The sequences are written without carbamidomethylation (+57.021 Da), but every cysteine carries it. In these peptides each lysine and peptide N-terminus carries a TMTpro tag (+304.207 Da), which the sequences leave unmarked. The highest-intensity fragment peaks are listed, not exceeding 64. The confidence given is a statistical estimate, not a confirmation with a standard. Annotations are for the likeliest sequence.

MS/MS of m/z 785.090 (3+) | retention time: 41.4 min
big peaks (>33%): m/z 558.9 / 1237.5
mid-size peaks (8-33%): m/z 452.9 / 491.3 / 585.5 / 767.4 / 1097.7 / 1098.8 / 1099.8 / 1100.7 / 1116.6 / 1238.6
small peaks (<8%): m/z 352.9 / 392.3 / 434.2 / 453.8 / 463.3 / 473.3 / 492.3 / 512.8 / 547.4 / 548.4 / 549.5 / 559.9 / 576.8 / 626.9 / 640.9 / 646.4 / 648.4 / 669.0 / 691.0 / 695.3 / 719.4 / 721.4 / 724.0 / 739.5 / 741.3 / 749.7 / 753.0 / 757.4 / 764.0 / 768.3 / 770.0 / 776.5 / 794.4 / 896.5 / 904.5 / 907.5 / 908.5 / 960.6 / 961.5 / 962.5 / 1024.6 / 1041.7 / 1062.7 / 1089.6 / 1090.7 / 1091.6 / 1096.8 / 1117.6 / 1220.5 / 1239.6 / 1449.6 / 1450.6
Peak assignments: 904.5 [y5], 452.9 [y5 2+], 1116.6 [y7 +PD], 558.9 [y7 2+], 724.0 [y10 2+ +NTD], 960.6 [y15 2+], 434.2 [b1 +E], 695.3 [b4 +SSS], 794.4 [b5 +V], 907.5 [b6 +L], 1237.5 [b9 +NTD], 1449.6 [b11 +PD], 1041.7 [b14 2+ +AEK], 908.5 [b6 isotope], 1117.6 [y7 isotope], 1238.6 [b9 isotope], 1450.6 [b11 isotope]
Likeliest peptide: ESSSVLNTDPDAEKPR (confidence 99%)
Modifications: only the fixed ones
Formula: C87[13C]14H167N23[15N]4O36
Calculated monoisotopic mass: 2352.2418 Da
Share of listed intensity explained: 50%
Bonds covered: 7 of 15
Protein match: Potassium/sodium hyperpolarization-activated cyclic nucleotide-gated channel 1 (HCN1, O60741)
Position in protein: 870-885
Protein's organism: Homo sapiens

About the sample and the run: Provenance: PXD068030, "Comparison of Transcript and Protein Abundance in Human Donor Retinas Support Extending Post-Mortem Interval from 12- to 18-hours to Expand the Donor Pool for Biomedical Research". organism=Homo sapiens. Conditions of this sample: material: retina (macular punch inferior to fovea); mixed in multiplex: post-mortem interval 12 h and 18 h, 7 donors; fraction: high pH fraction 20% acetonitrile. Proteolysis was carried out with trypsin. MS2 spectra: CID, acquired on Orbitrap Eclipse. The fragment scans are low resolution (about ±0.5 m/z).